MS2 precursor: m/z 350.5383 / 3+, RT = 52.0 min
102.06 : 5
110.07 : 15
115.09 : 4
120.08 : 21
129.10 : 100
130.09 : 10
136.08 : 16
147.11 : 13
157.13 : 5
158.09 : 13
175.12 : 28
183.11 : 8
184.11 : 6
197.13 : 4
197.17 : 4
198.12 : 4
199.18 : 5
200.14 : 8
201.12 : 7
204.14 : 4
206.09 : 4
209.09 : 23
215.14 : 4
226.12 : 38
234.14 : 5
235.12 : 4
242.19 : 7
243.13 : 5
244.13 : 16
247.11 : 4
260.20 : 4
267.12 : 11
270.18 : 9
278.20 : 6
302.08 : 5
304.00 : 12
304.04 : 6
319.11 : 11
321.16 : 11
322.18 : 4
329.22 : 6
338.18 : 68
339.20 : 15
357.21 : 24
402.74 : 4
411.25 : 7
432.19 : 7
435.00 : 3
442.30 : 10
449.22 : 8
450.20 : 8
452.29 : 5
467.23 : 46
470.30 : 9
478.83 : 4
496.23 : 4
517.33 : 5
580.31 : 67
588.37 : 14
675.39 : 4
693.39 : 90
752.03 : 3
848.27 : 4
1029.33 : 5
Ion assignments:
- imm E, 102.06
- imm Y, 136.08
- y1-NH3+, 158.09
- y1+, 175.12
- a2+, 201.12
- internal IE-CO, 215.14
- internal KL, 242.19
- internal IE, 243.13
- internal DK, 244.13
- y2-NH3+, 321.16
- a3+, 329.22
- y2+, 338.18
- b3-H2O+, 339.20
- b3+, 357.21
- y6-NH3++, 402.74
- y6++, 411.25
- a4+, 442.30
- y3-H2O+, 449.22
- y3-NH3+, 450.20
- b4-H2O+, 452.29
- y3+, 467.23
- b4+, 470.30
- y4+, 580.31
- y5-H2O+, 675.39
- y5+, 693.39
Suggested sequence: LDKLIEYR, 0.99
Mods: none
Elemental formula: C48H80N12O14
Precursor mass error: +1.3 ppm
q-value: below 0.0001
Precursor neutral mass: 1048.593 Da
Residues whose order the peaks leave open: L1-D2

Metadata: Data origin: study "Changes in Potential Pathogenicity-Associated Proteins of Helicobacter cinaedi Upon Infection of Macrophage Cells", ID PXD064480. The sample analysed here came from Helicobacter cinaedi CCUG 18818 = ATCC BAA-847. Proteolysis: trypsin. Data acquired on Q Exactive HF.